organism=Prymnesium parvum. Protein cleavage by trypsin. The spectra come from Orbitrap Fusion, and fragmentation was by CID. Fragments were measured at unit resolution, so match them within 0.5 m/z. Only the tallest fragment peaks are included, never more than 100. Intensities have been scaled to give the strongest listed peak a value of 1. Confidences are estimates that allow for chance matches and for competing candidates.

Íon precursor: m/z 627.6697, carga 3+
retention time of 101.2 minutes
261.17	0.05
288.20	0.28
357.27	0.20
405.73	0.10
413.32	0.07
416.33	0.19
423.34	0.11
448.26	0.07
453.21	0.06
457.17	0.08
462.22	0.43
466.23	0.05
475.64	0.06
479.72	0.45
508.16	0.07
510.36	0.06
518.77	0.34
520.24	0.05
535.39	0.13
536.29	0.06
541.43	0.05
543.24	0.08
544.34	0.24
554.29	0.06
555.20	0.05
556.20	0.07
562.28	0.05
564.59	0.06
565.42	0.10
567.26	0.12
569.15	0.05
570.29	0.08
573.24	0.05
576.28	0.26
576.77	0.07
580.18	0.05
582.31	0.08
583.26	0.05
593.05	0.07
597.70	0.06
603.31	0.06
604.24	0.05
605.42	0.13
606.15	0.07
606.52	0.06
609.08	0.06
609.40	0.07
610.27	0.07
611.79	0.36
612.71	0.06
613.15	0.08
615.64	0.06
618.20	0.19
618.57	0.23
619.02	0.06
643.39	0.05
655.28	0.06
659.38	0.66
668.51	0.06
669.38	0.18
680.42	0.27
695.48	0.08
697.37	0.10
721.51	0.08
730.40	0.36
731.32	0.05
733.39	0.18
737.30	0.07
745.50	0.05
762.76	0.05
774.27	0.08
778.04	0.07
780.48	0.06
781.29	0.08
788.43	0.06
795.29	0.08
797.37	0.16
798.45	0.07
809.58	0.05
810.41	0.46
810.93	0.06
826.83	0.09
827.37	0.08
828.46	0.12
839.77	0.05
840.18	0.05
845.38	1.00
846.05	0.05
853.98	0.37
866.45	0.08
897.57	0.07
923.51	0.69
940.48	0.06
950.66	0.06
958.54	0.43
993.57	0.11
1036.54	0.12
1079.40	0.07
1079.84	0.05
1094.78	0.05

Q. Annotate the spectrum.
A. y2 +LR at 288.20, y3 +Q at 416.33, y4 +Q at 544.34, y5 +D at 659.38, y6 +A at 730.40, y7 +D at 845.38, y7(2+) at 423.34, y8 +L at 958.54, y8(2+) at 479.72, y14(2+) at 826.83, b3 +DLK at 357.27, b6 +PEN at 697.37, b7 +L at 810.41, b7(2+) at 405.73, b8 +L at 923.51, b8(2+) at 462.22, b9 +L at 1036.54, b9(2+) at 518.77, b10(2+) +D at 576.28, b11(2+) +A at 611.79, b13(2+) +DQ at 733.39, b14(2+) +Q at 797.37, b15(2+) +L at 853.98, y7-NH3 at 828.46, b6-NH3 at 680.42, b12(2+) or a6 at 669.38, y6+i at 731.32

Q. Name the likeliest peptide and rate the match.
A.
  DLKPENLLLDADQQLR, 99%